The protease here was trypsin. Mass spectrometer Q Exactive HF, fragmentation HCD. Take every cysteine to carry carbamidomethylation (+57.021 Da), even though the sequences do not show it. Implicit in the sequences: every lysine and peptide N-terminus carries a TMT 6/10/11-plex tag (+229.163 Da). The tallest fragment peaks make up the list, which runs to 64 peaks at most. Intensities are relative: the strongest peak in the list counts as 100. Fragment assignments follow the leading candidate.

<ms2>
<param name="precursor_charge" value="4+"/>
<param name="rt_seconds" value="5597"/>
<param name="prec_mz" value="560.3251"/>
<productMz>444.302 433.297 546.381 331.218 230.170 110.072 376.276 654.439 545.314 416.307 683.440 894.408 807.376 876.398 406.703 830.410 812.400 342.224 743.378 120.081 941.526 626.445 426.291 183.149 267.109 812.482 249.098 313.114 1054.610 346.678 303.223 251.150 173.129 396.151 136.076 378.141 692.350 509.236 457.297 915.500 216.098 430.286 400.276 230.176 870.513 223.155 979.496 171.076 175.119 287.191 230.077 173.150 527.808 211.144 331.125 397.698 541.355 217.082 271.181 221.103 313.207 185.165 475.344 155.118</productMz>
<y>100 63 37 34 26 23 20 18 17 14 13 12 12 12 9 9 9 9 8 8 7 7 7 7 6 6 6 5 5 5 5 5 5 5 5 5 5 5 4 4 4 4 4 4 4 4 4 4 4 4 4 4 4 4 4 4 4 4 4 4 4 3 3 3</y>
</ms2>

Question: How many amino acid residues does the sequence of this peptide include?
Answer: It contains 16 residues.

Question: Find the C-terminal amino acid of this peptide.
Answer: Lysine, K.

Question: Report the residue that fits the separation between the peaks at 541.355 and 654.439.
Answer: The gap is 113.084, which matches leucine or isoleucine (L/I), residue mass 113.084.

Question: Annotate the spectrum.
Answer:
376.276 y(1)
433.297 y(2)
546.381 y(3)
683.440 y(4)
342.224 y(4)^2
812.482 y(5)
941.526 y(6)
1054.610 y(7)
527.808 y(7)^2
331.218 b(1)
444.302 b(2)
541.355 b(3)
654.439 b(4)
870.513 b(6)
426.291 b(2)-H2O
303.223 a(1)
416.307 a(2)
626.445 a(4)
183.149 IP-CO internal
211.144 IP internal
216.098 NT internal
217.082 TD internal
223.155 HL-CO internal
230.077 DN internal
249.098 EH-H2O internal
251.150 HL internal
267.109 EH internal
313.114 TDN-H2O internal
331.125 TDN internal
378.141 EEH-H2O internal
396.151 EEH internal
509.236 IEEH internal
110.072 H immonium
230.170 intact tag

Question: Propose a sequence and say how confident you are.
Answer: TIPLTDNTVIEEHLGK (0.99)

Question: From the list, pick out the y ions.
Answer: y1, y2, y3, y4, y5, y6 and y7.

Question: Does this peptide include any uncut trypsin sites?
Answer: There are none.

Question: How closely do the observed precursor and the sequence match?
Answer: Against the calculated m/z of 560.3241, the error is +1.8 ppm.